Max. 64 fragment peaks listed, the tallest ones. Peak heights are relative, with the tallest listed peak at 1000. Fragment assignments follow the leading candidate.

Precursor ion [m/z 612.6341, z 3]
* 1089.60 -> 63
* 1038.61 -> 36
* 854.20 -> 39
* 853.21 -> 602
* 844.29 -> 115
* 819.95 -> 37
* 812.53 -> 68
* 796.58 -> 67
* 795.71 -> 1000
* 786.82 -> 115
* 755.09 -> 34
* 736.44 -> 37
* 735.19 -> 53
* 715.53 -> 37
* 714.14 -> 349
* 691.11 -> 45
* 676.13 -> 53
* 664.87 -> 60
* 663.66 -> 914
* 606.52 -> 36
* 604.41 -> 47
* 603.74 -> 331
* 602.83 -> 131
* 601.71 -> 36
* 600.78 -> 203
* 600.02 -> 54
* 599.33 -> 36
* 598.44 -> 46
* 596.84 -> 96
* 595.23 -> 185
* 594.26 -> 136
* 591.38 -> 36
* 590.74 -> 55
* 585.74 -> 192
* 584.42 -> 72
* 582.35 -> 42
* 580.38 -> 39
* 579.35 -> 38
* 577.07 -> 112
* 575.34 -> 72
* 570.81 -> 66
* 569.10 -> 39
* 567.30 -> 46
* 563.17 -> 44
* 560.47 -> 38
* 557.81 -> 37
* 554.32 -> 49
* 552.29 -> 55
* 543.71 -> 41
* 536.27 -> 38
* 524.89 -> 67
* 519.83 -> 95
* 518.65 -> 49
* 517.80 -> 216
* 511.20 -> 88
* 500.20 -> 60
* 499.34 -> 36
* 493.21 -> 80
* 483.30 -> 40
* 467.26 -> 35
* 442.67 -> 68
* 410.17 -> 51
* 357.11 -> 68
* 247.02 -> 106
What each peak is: {"y12++": 663.66, "y13++ +T": 714.14, "y14++ +Y": 795.71, "y15++ +D": 853.21, "b2 +MD": 247.02, "b3 +Y": 410.17, "b4 +T": 511.20, "y5-H2O": 582.35, "b4-H2O": 493.21, "y15-H2O++ or y15-NH3++": 844.29}
Candidate: MDYTPQNADSLEKPVK 0.99
Modifications: none | Formula: C79H126N20O28S | Theoretical neutral mass: 1834.8771 Da | Precursor error: +1.8 ppm | Share of listed intensity explained: 46% | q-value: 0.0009 | From protein: SAP domain-containing protein (GIV09, Q5GAK7) | Protein positions: 99-114 | Species: Grouper iridovirus | Measured neutral mass: 1834.880 Da

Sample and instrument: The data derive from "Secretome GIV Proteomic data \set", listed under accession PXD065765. organism=Grouper iridovirus. Recorded for this sample: strain: grouper kidney (GK) cell line; material: culture supernatant (secretome); treatment: Grouper iridovirus infection; dose: MOI 0.1; time: 24 hours post infection; extract: 0.1 µm filtered, 3 kDa concentrated supernatant proteins. Enzyme used for proteolysis: trypsin. Acquired on LTQ Orbitrap Velos with CID. MS2 resolution: low (0.5 m/z tolerance).